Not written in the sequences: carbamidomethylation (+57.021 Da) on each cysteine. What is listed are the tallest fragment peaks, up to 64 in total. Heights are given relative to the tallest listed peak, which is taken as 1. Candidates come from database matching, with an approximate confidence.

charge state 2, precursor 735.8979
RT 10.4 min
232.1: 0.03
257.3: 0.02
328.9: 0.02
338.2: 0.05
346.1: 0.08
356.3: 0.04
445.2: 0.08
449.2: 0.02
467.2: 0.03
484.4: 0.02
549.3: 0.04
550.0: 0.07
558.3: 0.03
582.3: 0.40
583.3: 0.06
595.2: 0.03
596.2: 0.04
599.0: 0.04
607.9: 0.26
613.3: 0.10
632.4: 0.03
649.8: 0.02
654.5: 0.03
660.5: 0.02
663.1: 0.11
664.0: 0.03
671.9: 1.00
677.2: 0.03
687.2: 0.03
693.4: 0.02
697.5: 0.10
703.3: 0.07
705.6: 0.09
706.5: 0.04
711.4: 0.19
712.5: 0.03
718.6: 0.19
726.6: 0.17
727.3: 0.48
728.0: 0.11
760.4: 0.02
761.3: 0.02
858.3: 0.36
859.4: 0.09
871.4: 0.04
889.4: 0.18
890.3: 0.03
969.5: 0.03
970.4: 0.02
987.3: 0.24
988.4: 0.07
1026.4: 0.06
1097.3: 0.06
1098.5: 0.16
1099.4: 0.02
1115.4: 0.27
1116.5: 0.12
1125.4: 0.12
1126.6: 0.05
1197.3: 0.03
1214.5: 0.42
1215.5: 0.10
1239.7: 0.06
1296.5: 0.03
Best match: KKVQEFEHVNGR (very high, 99%)
Modifications: none
Elemental formula: C64H103N21O19
Error: +5.0 ppm
Explained intensity: 74%
Bond coverage: 11 of 11
Protein: Chromodomain-helicase-DNA-binding protein 4 (CHD4, Q14839)
Organism: Homo sapiens
Measured neutral mass: 1469.781 Da
Marked peaks: 232.1 (y2), 257.3 (b2), 338.2 (b3-H2O), 346.1 (y3), 445.2 (y4), 467.2 (b4-NH3), 484.4 (b4), 558.3 (y9^2), 582.3 (y5), 583.3 (y5 iso1), 595.2 (b5-H2O), 596.2 (b5-NH3), 607.9 (y10^2), 613.3 (b5), 671.9 (y11^2), 711.4 (y6), 712.5 (y6 iso1), 726.6 (precursor-H2O^2), 760.4 (b6), 858.3 (y7), 859.4 (y7 iso1), 871.4 (b7-H2O), 889.4 (b7), 890.3 (b7 iso1), 969.5 (y8-H2O), 987.3 (y8), 988.4 (y8 iso1), 1026.4 (b8), 1098.5 (y9-NH3), 1099.4 (y9-NH3 iso1), 1115.4 (y9), 1116.5 (y9 iso1), 1125.4 (b9), 1126.6 (b9 iso1), 1214.5 (y10), 1215.5 (y10 iso1), 1239.7 (b10), 1296.5 (b11)

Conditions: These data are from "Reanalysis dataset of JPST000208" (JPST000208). Taxonomy: Homo sapiens. Sample conditions: material: cultured cells; health: colorectal cancer; mixed cell lines: SW480 (non-metastatic) and SW620 (metastatic). Protease: trypsin. Spectra from LTQ Orbitrap Velos. Fragment masses are of low resolution, good to about 0.5 m/z.